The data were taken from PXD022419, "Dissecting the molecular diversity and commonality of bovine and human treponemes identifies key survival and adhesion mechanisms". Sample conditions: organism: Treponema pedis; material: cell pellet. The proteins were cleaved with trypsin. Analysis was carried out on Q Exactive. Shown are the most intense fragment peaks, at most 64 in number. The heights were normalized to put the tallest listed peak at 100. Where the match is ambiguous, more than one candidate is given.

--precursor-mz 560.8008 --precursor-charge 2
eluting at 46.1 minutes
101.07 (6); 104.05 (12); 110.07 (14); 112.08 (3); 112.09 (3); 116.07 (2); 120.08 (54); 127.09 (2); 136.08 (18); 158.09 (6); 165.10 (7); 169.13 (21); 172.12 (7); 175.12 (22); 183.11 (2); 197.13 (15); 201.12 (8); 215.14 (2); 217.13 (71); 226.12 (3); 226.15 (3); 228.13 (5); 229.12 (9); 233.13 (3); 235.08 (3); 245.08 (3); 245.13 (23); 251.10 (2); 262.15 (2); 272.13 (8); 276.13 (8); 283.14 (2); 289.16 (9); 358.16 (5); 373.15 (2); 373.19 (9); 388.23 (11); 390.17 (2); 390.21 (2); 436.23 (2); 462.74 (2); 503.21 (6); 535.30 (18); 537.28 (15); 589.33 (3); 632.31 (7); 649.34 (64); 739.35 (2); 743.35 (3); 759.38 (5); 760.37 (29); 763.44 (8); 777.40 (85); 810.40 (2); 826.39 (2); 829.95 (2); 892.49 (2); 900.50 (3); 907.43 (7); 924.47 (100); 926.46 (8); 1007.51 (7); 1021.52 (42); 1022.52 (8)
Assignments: 924.47 = y_7, 777.40 = y_6, 217.13 = internal PF-28, 649.34 = y_5, 120.08 = imm. F, 1021.52 = y_8, 760.37 = y_6-17, 245.13 = internal PF, 175.12 = y_1, 169.13 = a_2, 535.30 = y_4, 197.13 = b_2, 388.23 = y_3, 289.16 = y_2, 373.19 = internal PFQ, 272.13 = y_2-17, 276.13 = internal FQ, 632.31 = y_5-17, 101.07 = imm. Q, 158.09 = y_1-17, 112.09 = imm. R-17, 462.74 = y_7^2
Suggested sequence: VPFQNFVNR (prob. 0.99)
Calculated monoisotopic mass: 1119.5825 Da; Bond coverage: 8 of 8